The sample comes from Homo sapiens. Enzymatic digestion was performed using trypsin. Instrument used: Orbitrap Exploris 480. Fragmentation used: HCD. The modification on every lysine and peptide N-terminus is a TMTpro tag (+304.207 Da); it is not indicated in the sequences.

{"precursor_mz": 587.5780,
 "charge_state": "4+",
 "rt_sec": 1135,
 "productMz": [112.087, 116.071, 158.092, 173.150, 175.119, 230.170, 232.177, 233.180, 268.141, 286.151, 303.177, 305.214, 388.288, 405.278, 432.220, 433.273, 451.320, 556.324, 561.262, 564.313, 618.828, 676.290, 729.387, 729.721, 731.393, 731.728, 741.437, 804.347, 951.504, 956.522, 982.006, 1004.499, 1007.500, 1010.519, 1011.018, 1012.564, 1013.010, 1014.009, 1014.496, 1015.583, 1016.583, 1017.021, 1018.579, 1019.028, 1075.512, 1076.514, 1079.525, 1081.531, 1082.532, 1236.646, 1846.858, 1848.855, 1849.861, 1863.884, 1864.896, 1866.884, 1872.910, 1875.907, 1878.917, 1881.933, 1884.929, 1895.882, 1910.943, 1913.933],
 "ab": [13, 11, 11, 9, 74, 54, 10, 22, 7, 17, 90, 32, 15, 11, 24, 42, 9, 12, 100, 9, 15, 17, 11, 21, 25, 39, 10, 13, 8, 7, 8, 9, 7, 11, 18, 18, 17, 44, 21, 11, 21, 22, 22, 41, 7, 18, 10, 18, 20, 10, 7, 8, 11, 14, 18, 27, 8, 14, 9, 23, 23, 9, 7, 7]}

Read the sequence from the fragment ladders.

Precursor at m/z 587.5780 and 4+, hence neutral mass 2346.283 Da.

The y ladder begins at 19.018 (water plus a proton) and is read from the C-terminus:
y1 175.119: +156.101 = R
y2 303.177: +128.058 = Q
y3 432.220: +129.043 = E
y4 561.262: +129.042 = E
y5 676.290: +115.028 = D
y6 804.347: +128.057 = Q
y7 1236.646: +432.299 = K(+304.21)
Gap between the last y ion and the whole peptide (MH+): 1110.64 = an unread stretch

Reading the b ions from the N-terminus, with a proton (1.007) as the start:
b1 433.273: +432.266 = Q with the terminal +304.21
b2 564.313: +131.040 = M

Given the precursor mass, the b ion at 564.313 and the y ion at 1236.646 break bonds that are 547.34 apart: possibly D + K(+304.21)

These singly charged ions give only part of the sequence: QM<gap 547.34>KQDEEQR.

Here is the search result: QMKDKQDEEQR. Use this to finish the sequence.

547.34 = K(tmtpro)D (calculated 547.329)
Peptide mass: 2346.278 Da (calculated).

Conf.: confident, 99%
Fragment ions:
175.119 → y1
303.177 → y2
432.220 → y3
561.262 → y4
676.290 → y5
804.347 → y6
1236.646 → y7
618.828 → y7^2+
433.273 → b1
564.313 → b2
556.324 → b4^2+
158.092 → y1-NH3
286.151 → y2-NH3
405.278 → a1
112.087 → imm R-NH3
305.214 → tag ion